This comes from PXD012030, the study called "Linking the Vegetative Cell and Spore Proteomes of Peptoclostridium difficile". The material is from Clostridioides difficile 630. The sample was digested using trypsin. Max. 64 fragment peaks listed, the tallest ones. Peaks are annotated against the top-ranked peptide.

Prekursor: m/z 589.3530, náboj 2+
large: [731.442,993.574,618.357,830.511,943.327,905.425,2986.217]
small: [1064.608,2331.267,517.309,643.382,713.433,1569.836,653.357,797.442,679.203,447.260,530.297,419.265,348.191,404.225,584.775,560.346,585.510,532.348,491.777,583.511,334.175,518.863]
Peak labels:
404.225  y3
517.309  y4
618.357  y5
731.442  y6
830.511  y7
993.574  y8
1064.608  y9
348.191  b3
447.260  b4
560.346  b5
713.433  y6-H2O
643.382  b6-H2O
419.265  a4
532.348  a5
334.175  AYV internal
Top candidate: IAYVLTLQTR
Posterior probability: 0.99
Modified residues: none | Chemical formula: C54H92N14O15 | Calculated monoisotopic mass: 1176.6867 Da | Share of listed intensity explained: 75% | Bond coverage: 7 of 9 | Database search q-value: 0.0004 | From protein: Multifunctional fusion protein (gcvTPA, Q186L1) | Protein positions: 683-692 | Species: Clostridioides difficile | Observed mass: 1176.691 Da